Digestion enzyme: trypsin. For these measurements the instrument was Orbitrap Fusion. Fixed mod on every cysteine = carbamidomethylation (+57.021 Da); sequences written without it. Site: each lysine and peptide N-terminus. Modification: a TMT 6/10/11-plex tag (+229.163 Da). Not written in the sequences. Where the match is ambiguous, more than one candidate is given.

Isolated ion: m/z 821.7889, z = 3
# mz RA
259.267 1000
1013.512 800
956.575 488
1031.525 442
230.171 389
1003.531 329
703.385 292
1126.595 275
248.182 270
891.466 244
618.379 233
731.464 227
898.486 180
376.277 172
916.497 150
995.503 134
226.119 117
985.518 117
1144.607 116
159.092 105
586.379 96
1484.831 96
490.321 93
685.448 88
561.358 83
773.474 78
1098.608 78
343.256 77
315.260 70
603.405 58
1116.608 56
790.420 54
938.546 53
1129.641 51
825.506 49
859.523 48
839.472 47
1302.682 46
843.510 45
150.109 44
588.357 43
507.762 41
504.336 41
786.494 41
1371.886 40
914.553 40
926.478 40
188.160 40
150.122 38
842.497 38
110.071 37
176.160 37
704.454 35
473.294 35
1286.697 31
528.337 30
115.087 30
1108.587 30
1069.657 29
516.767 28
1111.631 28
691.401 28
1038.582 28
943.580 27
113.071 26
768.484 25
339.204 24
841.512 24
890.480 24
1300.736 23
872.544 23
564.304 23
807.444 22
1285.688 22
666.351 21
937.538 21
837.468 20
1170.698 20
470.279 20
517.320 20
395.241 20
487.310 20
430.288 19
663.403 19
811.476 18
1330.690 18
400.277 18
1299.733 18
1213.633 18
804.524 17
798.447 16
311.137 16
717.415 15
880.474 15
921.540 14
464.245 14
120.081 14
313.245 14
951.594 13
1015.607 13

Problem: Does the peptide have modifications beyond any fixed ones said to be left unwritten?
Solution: Yes, it bears oxidation on M7.

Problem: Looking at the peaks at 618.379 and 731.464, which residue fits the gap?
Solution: Gap of 113.085 observed, consistent with residue mass 113.084 for leucine or isoleucine (L/I).

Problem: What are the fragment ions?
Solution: 376.277 is y1 +K, 504.336 is y2 +Q, 561.358 is y3 +G, 618.379 is y4 +G, 731.464 is y5 +L, 859.523 is y6 +Q, 956.575 is y7 +P, 1069.657 is y8 +I, 837.468 is y13++, 343.256 is b1 +I, 430.288 is b2 +S, 517.320 is b3 +S, 588.357 is b4 +A, 703.385 is b5 +D, 790.420 is b6 +S, 487.310 is y2-NH3, 842.497 is y6-NH3, 470.279 is y7-NH3++, 1031.525 is b9-CH4SO, 1144.607 is b10-CH4SO, 1330.690 is b11-CH4SO, 315.260 is a1, 339.204 is internal IPQ, 159.092 is imm W, 230.171 is cleaved tag

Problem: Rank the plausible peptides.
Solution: ISSADSM[Oxidation]ASLWIPQLGGQK
Probability correct: 0.90